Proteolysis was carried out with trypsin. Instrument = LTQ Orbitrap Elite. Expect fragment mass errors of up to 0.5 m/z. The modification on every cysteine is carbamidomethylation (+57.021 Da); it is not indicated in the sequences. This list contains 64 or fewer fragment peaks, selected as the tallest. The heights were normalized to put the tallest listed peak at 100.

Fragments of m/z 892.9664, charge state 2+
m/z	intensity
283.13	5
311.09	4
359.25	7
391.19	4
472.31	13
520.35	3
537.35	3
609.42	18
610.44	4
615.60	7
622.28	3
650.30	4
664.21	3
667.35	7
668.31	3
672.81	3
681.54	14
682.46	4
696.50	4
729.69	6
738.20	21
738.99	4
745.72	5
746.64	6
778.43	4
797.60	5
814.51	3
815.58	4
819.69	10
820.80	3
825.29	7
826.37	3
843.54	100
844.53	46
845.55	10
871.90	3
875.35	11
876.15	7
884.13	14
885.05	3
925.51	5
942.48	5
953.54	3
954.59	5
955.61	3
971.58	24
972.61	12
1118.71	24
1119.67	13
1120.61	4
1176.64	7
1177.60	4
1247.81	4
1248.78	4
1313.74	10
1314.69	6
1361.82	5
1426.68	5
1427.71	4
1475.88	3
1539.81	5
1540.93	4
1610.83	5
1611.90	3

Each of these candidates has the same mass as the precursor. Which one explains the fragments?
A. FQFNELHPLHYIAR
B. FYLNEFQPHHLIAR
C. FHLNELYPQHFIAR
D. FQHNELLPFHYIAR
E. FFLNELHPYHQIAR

B, that is, FYLNEFQPHHLIAR. Number of matched b and y ions: 9 for A, 21 for B, 5 for C, 5 for D and 8 for E.

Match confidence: 99%
Ion assignments: 359.25 -> y3 | 472.31 -> y4 | 609.42 -> y5 | 746.64 -> y6 | 843.54 -> y7 | 971.58 -> y8 | 1118.71 -> y9 | 1247.81 -> y10 | 1361.82 -> y11 | 681.54 -> y11++ | 738.20 -> y12++ | 819.69 -> y13++ | 311.09 -> b2 | 667.35 -> b5 | 814.51 -> b6 | 942.48 -> b7 | 1176.64 -> b9 | 1313.74 -> b10 | 1426.68 -> b11 | 1539.81 -> b12 | 1610.83 -> b13 | 953.54 -> y8-H2O | 954.59 -> y8-NH3 | 520.35 -> b4-H2O | 650.30 -> b5-NH3 | 925.51 -> b7-NH3 | 283.13 -> a2 | 884.13 -> p-H2O++ | 610.44 -> y5 13C | 668.31 -> b5 13C | 844.53 -> y7 13C | 955.61 -> y8-NH3 13C | 972.61 -> y8 13C | 1119.67 -> y9 13C | 1177.60 -> b9 13C | 1248.78 -> y10 13C | 1314.69 -> b10 13C | 1427.71 -> b11 13C | 1540.93 -> b12 13C | 1611.90 -> b13 13C